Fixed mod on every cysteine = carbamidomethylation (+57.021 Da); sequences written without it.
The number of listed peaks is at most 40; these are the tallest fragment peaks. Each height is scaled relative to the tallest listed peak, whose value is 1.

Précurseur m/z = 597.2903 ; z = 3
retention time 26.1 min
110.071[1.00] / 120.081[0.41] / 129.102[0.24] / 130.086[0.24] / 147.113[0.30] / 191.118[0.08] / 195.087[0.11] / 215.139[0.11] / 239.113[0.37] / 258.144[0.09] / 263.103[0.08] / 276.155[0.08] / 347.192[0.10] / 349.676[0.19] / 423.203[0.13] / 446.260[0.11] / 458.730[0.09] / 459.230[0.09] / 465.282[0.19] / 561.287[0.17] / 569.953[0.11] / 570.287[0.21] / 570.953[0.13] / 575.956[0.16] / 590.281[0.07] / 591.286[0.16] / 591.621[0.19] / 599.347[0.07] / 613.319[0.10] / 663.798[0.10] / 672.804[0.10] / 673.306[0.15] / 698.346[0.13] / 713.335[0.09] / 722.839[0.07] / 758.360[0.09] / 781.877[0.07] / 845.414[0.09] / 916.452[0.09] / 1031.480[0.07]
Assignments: 110.071 [H immonium], 120.081 [F immonium], 129.102 [y1-H2O], 130.086 [y1-NH3], 147.113 [y1], 215.139 [int(TL)], 239.113 [b2], 258.144 [y2-H2O], 263.103 [int(FD)], 276.155 [y2], 347.192 [y3], 349.676 [y6^2+], 446.260 [y4], 458.730 [y8^2+], 459.230 [y8^2+ isotope], 465.282 [b4], 561.287 [y5], 575.956 [prec-CH4SO^3+], 591.286 [prec-H2O^3+], 591.621 [prec-H2O^3+ isotope], 663.798 [b11-H2O^2+], 672.804 [b11^2+], 673.306 [b11^2+ isotope], 698.346 [y6], 713.335 [b12-H2O^2+], 845.414 [y7], 916.452 [y8], 1031.480 [y9]
Putative peptide: HTLLM[+15.9949]FDAFHDVAEK
Probability correct: 0.99
Modifications: oxidation on M5; Theoretical neutral mass: 1788.8505 Da; Matched intensity: 81%; Cleavages seen: 11 of 14; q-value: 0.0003

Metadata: The digestion used trypsin. Spectra were acquired on Orbitrap Astral.